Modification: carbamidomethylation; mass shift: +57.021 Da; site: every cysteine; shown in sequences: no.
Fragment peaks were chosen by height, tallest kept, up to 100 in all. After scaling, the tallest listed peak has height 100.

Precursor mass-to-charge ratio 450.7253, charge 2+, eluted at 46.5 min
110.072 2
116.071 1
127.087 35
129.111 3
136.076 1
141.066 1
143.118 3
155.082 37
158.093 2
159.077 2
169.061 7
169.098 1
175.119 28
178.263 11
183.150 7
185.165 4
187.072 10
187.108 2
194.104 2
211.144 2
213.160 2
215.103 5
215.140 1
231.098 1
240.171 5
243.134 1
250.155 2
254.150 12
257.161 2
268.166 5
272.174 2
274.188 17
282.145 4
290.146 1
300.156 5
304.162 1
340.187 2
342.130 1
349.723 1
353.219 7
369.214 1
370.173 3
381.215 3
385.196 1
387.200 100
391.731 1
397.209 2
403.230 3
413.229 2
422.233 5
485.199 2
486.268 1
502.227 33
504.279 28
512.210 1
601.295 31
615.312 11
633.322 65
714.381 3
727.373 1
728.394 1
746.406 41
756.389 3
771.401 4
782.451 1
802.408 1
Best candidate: EGIVDPDR 99%
Mods: none; Calculated mass: 899.4349 Da; Mass error: +1.3 ppm; Explained intensity: 43%; Backbone bonds with an ion: 7 of 7; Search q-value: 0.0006; Source protein: Agmatinase protein (speB1, Q2K9W6); Residues: 204-211; Organism: Rhizobium etli
Peak identities: y_1-NH3 158.093, a_2 159.077, b_2-H2O 169.061, y_1 175.119, internal-IV-CO 185.165, b_2 187.072, internal-VD-CO 187.108, internal-IV 213.160, internal-VD 215.103, b_3-H2O 282.145, y_2 290.146, b_3 300.156, y_3-NH3 370.173, b_4-H2O 381.215, y_3 387.200, y_4-NH3 485.199, y_4 502.227, y_5 601.295, y_6 714.381, y_7 771.401

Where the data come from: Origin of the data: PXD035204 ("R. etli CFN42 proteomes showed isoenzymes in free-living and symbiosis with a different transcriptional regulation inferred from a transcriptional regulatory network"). The sample originates from Rhizobium etli CFN 42. The sample: strain: CFN42; material: free-living cells; setting: free-living culture; time: 6 h growth; medium: minimal medium with ammonium chloride and succinate. Protease used: trypsin. Setup: LTQ, HCD.